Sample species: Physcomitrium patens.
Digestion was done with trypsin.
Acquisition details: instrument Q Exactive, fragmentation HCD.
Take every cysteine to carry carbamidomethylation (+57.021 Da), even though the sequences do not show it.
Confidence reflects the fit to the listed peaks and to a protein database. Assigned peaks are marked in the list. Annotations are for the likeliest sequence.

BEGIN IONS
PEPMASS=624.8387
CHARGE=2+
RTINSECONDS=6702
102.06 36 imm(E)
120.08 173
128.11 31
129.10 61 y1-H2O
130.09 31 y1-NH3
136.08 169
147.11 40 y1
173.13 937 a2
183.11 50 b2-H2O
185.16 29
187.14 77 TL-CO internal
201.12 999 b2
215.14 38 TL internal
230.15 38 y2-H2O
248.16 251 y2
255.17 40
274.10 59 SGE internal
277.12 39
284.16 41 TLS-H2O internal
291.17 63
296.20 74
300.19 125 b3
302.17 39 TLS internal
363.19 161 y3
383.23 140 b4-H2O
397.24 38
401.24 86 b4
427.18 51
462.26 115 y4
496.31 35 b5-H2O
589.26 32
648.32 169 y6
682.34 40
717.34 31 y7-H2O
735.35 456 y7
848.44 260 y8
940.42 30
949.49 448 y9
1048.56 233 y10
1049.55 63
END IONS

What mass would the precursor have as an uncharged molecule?
That works out to 1247.663 Da: (m/z − 1.00728) × 2.

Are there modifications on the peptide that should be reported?
None to report.

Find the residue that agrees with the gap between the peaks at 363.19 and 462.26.
The step is 99.07; valine (V) has residue mass 99.07 and matches it.

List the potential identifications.
SLVTLSGEVDTK (confident)